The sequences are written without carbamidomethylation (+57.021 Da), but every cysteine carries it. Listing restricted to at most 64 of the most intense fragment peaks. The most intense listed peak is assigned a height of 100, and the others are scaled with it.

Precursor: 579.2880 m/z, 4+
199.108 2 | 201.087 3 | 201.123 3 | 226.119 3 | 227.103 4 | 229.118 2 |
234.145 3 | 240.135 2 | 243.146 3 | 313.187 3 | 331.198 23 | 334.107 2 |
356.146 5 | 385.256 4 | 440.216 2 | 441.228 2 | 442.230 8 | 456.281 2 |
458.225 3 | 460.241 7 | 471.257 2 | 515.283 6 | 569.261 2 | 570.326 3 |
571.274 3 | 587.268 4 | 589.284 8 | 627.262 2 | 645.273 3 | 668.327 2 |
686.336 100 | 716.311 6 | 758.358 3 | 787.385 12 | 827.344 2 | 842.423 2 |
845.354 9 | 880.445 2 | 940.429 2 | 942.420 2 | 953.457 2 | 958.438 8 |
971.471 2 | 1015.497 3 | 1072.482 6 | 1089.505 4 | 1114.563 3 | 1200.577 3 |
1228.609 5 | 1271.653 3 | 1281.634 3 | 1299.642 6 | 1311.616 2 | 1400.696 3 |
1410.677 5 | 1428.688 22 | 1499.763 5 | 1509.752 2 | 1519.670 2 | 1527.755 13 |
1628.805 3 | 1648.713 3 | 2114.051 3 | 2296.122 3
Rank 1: AEKEEEEINKVEVTPEEPSK
Certainty: very high
Molecular formula: C98H160N24O40
Precursor mass error: +0.2 ppm
Matched intensity: 85%
Protein: Conserved oligomeric Golgi complex subunit 8 (COG8, Q04632)
Protein's organism: Saccharomyces cerevisiae
Precursor neutral mass: 2313.123 Da
What each peak is:
199.108 2 = internal TP | 201.087 3 = b2 | 201.123 3 = internal VT | 226.119 3 = unassigned | 227.103 4 = internal PE | 229.118 2 = internal VE |
234.145 3 = y2 | 240.135 2 = unassigned | 243.146 3 = internal NK | 313.187 3 = y3-H2O | 331.198 23 = y3 | 334.107 2 = unassigned |
356.146 5 = internal PEE | 385.256 4 = unassigned | 440.216 2 = b4-H2O | 441.228 2 = unassigned | 442.230 8 = y4-H2O | 456.281 2 = internal KVEV |
458.225 3 = b4 | 460.241 7 = y4 | 471.257 2 = internal NKVE | 515.283 6 = unassigned | 569.261 2 = b5-H2O | 570.326 3 = unassigned |
571.274 3 = y5-H2O | 587.268 4 = b5 | 589.284 8 = y5 | 627.262 2 = unassigned | 645.273 3 = unassigned | 668.327 2 = y6-H2O |
686.336 100 = y6 | 716.311 6 = b6 | 758.358 3 = unassigned | 787.385 12 = y7 | 827.344 2 = b7-H2O | 842.423 2 = unassigned |
845.354 9 = b7 | 880.445 2 = unassigned | 940.429 2 = b8-H2O | 942.420 2 = unassigned | 953.457 2 = unassigned | 958.438 8 = b8 |
971.471 2 = unassigned | 1015.497 3 = y9 | 1072.482 6 = b9 | 1089.505 4 = unassigned | 1114.563 3 = y10 | 1200.577 3 = b10 |
1228.609 5 = unassigned | 1271.653 3 = a11 | 1281.634 3 = b11-H2O | 1299.642 6 = b11 | 1311.616 2 = unassigned | 1400.696 3 = a12 |
1410.677 5 = b12-H2O | 1428.688 22 = b12 | 1499.763 5 = a13 | 1509.752 2 = b13-H2O | 1519.670 2 = unassigned | 1527.755 13 = b13 |
1628.805 3 = b14 | 1648.713 3 = unassigned | 2114.051 3 = y18 | 2296.122 3 = unassigned

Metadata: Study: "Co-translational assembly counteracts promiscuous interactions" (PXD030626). Sample: Saccharomyces cerevisiae. Experimental condition: material: affinity pull-down eluate. The sample was digested using trypsin. Instrument = Orbitrap Fusion Lumos. Peaks come from MaxQuant's processed lists, in which most multiply charged fragments are given as 1+.